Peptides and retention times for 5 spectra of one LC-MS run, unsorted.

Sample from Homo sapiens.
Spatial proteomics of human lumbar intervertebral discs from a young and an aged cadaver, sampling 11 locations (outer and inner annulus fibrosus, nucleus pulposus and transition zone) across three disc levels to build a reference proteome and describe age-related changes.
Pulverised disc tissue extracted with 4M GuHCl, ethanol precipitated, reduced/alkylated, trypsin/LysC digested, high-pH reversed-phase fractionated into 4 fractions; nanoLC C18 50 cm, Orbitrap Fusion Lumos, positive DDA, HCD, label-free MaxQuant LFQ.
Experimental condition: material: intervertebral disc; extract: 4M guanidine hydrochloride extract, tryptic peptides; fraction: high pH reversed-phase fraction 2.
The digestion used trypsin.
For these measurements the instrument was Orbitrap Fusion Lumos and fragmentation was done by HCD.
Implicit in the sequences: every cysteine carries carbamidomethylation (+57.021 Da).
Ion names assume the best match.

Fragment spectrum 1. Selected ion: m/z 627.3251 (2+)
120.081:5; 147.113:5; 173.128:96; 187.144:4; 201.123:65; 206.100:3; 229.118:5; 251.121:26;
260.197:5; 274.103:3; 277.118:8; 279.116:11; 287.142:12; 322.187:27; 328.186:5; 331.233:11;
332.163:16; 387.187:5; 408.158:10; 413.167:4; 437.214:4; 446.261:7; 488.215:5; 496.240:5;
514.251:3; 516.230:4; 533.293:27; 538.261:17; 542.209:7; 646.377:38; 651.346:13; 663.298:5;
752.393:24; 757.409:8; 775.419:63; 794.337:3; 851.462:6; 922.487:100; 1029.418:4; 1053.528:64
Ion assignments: 147.11 is y1+ +K, 260.20 is y2+ +L, 331.23 is y3+ +A, 446.26 is y4+ +D, 533.29 is y5+ +S, 646.38 is y6+ +I, 775.42 is y7+ +E, 922.49 is y8+ +F, 1053.53 is y9+ +M, 201.12 is b2+ +SL, 332.16 is b3+ +M, 757.41 is y7-H2O+, 173.13 is a2+, 251.12 is int. MF-CO, 274.10 is int. SDA, 277.12 is int. FE, 279.12 is int. MF, 387.19 is int. ISDA, 408.16 is int. MFE, 120.08 is imm. F
Proposed sequence: SLMFEISDALK
Match confidence: high, 99%
Competing matches: none close
Retention time: 124.4 min

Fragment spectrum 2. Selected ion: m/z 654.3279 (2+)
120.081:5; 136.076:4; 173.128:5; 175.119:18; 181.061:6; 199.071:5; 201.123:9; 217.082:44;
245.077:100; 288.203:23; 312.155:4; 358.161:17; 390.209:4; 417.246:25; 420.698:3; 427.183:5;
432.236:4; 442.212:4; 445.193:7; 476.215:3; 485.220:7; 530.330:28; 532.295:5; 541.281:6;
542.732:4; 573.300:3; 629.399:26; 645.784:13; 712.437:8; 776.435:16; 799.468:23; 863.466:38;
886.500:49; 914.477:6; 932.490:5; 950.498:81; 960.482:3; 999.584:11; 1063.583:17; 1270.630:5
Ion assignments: 175.12 is y1+ +R, 288.20 is y2+ +L, 417.25 is y3+ +E, 530.33 is y4+ +L, 629.40 is y5+ +V, 776.44 is y6+ +M(ox), 863.47 is y7+ +S, 432.24 is y7++, 950.50 is y8+ +S, 1063.58 is y9+ +L, 532.30 is y9++, 245.08 is b2+ +DE, 358.16 is b3+ +L, 445.19 is b4+ +S, 712.44 is y6-CH4SO+, 799.47 is y7-CH4SO+, 886.50 is y8-CH4SO+, 932.49 is y8-H2O+, 999.58 is y9-CH4SO+, 427.18 is b4-H2O+, 217.08 is a2+, 173.13 is int. LS-CO, 201.12 is int. LS
Proposed sequence: DELSSM(ox)VLELR
Match confidence: high, 99%
Competing matches: none close
Retention time: 99.6 min

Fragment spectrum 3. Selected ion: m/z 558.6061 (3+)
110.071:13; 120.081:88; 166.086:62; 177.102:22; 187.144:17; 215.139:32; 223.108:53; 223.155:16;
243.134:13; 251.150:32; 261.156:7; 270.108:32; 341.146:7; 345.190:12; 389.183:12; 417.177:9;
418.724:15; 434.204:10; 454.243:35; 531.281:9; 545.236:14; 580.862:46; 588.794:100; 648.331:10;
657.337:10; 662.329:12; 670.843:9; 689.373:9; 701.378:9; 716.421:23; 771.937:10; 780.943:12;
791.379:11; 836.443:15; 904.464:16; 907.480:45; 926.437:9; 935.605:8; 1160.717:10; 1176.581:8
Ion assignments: 166.09 is y1+ +F, 223.11 is y2+ +G, 251.15 is b2+ +HL, 689.37 is b6+, 345.19 is b6++, 836.44 is b7+ +F, 418.72 is b7++, 907.48 is b8+ +A, 454.24 is b8++, 531.28 is b10++ +PG, 1176.58 is b11+ +D, 588.79 is b11++, 662.33 is b12++ +F, 223.16 is a2+, 270.11 is int. PGD, 341.15 is int. APGD, 417.18 is int. PGDF, 545.24 is int. PGDFQ, 110.07 is imm. H, 120.08 is imm. F
Proposed sequence: HLISTHFAPGDFQGF
Match confidence: high, 99%
Competing matches: none close
Retention time: 102.7 min

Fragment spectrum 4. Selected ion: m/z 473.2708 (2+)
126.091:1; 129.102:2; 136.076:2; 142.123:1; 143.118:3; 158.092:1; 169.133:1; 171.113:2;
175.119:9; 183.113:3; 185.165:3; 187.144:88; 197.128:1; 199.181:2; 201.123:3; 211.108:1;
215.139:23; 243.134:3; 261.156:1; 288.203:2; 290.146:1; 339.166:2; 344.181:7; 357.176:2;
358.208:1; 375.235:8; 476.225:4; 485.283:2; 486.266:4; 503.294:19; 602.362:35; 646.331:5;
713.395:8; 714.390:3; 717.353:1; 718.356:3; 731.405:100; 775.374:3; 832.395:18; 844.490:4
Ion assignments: 175.12 is y1+ +R, 288.20 is y2+ +L, 375.24 is y3+ +S, 503.29 is y4+ +Q, 602.36 is y5+ +V, 731.41 is y6+ +E, 844.49 is y7+ +L, 215.14 is b2+ +TL, 344.18 is b3+ +E, 158.09 is y1-NH3+, 358.21 is y3-NH3+, 485.28 is y4-H2O+, 486.27 is y4-NH3+, 713.40 is y6-H2O+, 197.13 is b2-H2O+, 187.14 is a2+, 183.11 is int. SL-H2O, 201.12 is int. SL, 243.13 is int. LE, 339.17 is int. EVQ-H2O, 357.18 is int. EVQ
Proposed sequence: TLEVQSLR
Match confidence: high, 99%
Competing matches: none close
Retention time: 38.1 min

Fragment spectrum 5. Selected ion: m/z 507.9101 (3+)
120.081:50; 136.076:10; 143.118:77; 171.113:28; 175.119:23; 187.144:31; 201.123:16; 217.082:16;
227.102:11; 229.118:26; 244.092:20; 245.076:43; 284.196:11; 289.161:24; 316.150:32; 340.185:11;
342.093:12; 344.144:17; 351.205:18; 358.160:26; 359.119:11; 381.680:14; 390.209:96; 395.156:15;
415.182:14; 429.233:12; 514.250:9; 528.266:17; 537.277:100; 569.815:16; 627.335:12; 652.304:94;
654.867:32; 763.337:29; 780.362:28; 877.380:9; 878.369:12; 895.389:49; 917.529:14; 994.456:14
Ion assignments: 175.12 is y1+ +R, 289.16 is y2+ +N, 390.21 is y3+ +T, 537.28 is y4+ +F, 652.30 is y5+ +D, 780.36 is y6+ +Q, 895.39 is y7+ +N(deam), 994.46 is y8+ +V, 171.11 is b2+ +GL, 284.20 is b3+ +I, 528.27 is b5+ +DE, 627.34 is b6+ +V, 763.34 is y6-NH3+, 381.68 is y6-H2O++, 877.38 is y7-H2O+, 878.37 is y7-NH3+, 143.12 is a2+, 201.12 is int. ID-CO, 217.08 is int. DE-CO, 229.12 is int. ID, 244.09 is int. N(deam)Q, 245.08 is int. DE, 344.14 is int. DEV, 358.16 is int. IDE, 359.12 is int. N(deam)QD, 120.08 is imm. F
Proposed sequence: GLIDEVN(deam)QDFTNR
Match confidence: high, 98%
Competing matches: none close
Retention time: 113.1 min